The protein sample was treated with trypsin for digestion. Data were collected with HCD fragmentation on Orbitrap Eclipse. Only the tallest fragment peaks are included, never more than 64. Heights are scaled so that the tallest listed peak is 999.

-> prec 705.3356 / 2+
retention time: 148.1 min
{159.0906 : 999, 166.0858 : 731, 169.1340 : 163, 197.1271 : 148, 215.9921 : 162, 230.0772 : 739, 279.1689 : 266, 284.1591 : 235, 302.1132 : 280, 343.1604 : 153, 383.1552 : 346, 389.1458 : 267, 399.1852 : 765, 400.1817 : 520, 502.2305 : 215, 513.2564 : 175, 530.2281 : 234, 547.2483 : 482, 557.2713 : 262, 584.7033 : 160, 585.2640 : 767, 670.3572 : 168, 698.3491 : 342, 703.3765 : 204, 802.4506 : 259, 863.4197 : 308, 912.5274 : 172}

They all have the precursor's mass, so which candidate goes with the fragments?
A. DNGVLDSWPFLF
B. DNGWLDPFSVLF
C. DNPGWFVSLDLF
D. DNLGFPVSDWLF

Result: D, DNLGFPVSDWLF.

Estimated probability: 0.99
Identified fragments:
166.0858 → y1
279.1689 → y2
863.4197 → y7
230.0772 → b2
343.1604 → b3
400.1817 → b4
547.2483 → b5
383.1552 → b4-NH3
530.2281 → b5-NH3
169.1340 → internal-PV-CO
197.1271 → internal-PV
284.1591 → internal-PVS
302.1132 → internal-DW
389.1458 → internal-SDW
399.1852 → internal-PVSD
502.2305 → internal-SDWL
585.2640 → internal-PVSDW
698.3491 → internal-PVSDWL
159.0906 → W immonium